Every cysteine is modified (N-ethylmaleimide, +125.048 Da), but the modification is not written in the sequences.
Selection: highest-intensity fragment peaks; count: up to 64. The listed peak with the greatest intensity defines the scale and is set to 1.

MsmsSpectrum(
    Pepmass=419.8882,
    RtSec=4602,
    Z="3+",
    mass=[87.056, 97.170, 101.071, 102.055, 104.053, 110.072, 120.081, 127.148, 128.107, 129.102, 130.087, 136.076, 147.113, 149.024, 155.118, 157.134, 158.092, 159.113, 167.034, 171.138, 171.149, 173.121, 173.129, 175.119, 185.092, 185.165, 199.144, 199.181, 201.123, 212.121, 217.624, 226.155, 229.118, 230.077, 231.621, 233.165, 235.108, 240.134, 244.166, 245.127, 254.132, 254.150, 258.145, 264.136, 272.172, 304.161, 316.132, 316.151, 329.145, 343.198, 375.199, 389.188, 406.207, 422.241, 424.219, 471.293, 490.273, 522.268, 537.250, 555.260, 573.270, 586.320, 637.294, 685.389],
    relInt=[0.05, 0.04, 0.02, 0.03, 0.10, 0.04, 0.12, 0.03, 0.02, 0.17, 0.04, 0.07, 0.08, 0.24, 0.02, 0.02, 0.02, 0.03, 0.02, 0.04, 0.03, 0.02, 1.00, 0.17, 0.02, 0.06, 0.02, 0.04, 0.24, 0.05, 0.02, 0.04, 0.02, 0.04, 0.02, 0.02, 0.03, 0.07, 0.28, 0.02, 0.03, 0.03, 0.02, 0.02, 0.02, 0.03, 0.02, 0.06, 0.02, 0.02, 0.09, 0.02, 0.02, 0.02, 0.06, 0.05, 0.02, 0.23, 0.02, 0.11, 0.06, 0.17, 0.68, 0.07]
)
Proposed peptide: EKPSMVDNLPK
Match confidence: high
Modifications: none
Formula: C54H92N14O18S
Matched intensity: 28%
Cleavages seen: 6 of 10
Precursor neutral mass: 1256.643 Da
Residues the ladder does not order: E1-K2, P3-M5, N8-L9
What each peak is: {"imm N": 87.056, "a1+": 102.055, "imm M": 104.053, "y1-H2O+": 129.102, "y1-NH3+": 130.087, "y1+": 147.113, "y2-H2O+": 226.155, "b2-H2O+": 240.134, "y2+": 244.166, "b2+": 258.145, "int(PSM)": 316.132, "int(VDN)": 329.145, "y6++": 343.198, "b4-H2O+": 424.219, "y4+": 471.293, "b5-H2O+": 555.260, "b5+": 573.270, "y5+": 586.320, "y6+": 685.389}

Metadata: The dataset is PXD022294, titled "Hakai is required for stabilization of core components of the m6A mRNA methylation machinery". Species of origin: Drosophila melanogaster. Sample conditions: strain: S2R+; material: cells; genotype: control knockdown (lacZ dsRNA). Proteins were cut into peptides with trypsin. The peptide ions were fragmented by HCD; the mass spectrometer was Q Exactive Plus.